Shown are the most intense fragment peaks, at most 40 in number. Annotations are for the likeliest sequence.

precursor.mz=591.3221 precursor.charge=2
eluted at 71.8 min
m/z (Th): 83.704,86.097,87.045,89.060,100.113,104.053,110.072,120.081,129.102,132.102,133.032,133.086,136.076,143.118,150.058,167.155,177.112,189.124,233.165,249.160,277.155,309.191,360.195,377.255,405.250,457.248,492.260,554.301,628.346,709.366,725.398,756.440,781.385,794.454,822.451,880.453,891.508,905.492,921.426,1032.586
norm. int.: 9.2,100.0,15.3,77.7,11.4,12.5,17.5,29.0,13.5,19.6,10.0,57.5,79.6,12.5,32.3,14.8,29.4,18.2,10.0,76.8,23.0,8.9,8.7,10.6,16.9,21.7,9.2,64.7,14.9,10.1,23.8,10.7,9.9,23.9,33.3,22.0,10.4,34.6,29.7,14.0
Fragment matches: [(150.058, "y1"), (360.195, "y3"), (457.248, "y4"), (554.301, "y5"), (905.492, "y8"), (277.155, "b2"), (628.346, "b5"), (725.398, "b6"), (822.451, "b7"), (1032.586, "b9"), (249.160, "a2"), (794.454, "a7"), (405.250, "internal-PPPI"), (86.097, "imm L/I"), (104.053, "imm M"), (110.072, "imm H"), (136.076, "imm Y")]
Candidate: YLLTHPPPIM
Confidence: 99%
Modifications: none
Monoisotopic mass: 1180.6315 Da
Matched intensity: 57%
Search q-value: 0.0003
Source protein: E3 ubiquitin-protein ligase HUWE1 (HUWE1, Q7Z6Z7)
Order not fixed by the main ion series: Y1-L2, L3-H5, P8-I9

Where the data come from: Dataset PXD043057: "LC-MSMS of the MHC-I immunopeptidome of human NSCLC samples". The sample was obtained from Homo sapiens. Sample conditions: material: lung tumor tissue; clinical group: non-small cell lung carcinoma; extract: MHC class I immunoprecipitation (W6/32), eluted peptides. The analysis was done without digesting the sample with a protease. Source instrument: orbitrap.